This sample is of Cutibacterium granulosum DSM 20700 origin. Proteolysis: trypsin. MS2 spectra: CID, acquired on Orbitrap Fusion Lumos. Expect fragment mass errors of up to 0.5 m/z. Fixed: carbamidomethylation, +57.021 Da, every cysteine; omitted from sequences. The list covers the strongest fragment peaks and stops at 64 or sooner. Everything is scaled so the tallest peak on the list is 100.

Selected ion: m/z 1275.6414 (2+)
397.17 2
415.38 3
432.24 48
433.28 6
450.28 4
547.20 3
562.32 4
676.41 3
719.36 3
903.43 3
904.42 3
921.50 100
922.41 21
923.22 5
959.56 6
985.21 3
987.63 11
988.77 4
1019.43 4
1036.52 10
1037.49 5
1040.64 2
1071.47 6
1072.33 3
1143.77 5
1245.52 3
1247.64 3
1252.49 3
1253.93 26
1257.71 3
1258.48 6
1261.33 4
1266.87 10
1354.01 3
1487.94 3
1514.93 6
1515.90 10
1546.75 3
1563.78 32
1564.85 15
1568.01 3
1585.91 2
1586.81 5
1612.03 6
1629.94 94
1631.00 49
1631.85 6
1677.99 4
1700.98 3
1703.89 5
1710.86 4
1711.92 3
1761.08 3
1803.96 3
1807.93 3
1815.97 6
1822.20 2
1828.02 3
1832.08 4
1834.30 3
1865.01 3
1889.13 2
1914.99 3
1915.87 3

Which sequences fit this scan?
TYGSPIVLRPITSEDAMTADWAR
Conf.: 99%

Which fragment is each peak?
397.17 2 none
415.38 3 none
432.24 48 y_3
433.28 6 y_3 isotope
450.28 4 none
547.20 3 y_4
562.32 4 none
676.41 3 none
719.36 3 y_6
903.43 3 y_8-H2O
904.42 3 none
921.50 100 y_8
922.41 21 y_8 isotope
923.22 5 none
959.56 6 a_9
985.21 3 none
987.63 11 b_9
988.77 4 b_9 isotope
1019.43 4 y_9-NH3
1036.52 10 y_9
1037.49 5 y_9 isotope
1040.64 2 none
1071.47 6 none
1072.33 3 none
1143.77 5 y_21++
1245.52 3 none
1247.64 3 none
1252.49 3 none
1253.93 26 none
1257.71 3 none
1258.48 6 none
1261.33 4 none
1266.87 10 p-H2O++
1354.01 3 none
1487.94 3 none
1514.93 6 b_14
1515.90 10 none
1546.75 3 y_14-NH3
1563.78 32 y_14
1564.85 15 y_14 isotope
1568.01 3 none
1585.91 2 none
1586.81 5 none
1612.03 6 b_15-H2O
1629.94 94 b_15
1631.00 49 b_15 isotope
1631.85 6 none
1677.99 4 none
1700.98 3 b_16
1703.89 5 none
1710.86 4 none
1711.92 3 none
1761.08 3 none
1803.96 3 a_17
1807.93 3 none
1815.97 6 y_16-NH3
1822.20 2 none
1828.02 3 none
1832.08 4 b_17
1834.30 3 none
1865.01 3 none
1889.13 2 none
1914.99 3 none
1915.87 3 none

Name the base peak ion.
The ion observed at m/z 921.50 is y_8. It represents the last 8 residues (AMTADWAR), charge 1+.

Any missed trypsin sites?
No, none.

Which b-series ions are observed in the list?
b9, b14, b15, b16 and b17.

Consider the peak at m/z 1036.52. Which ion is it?
The identity of the m/z 1036.52 peak is y_9: the last 9 residues (DAMTADWAR), charge 1+.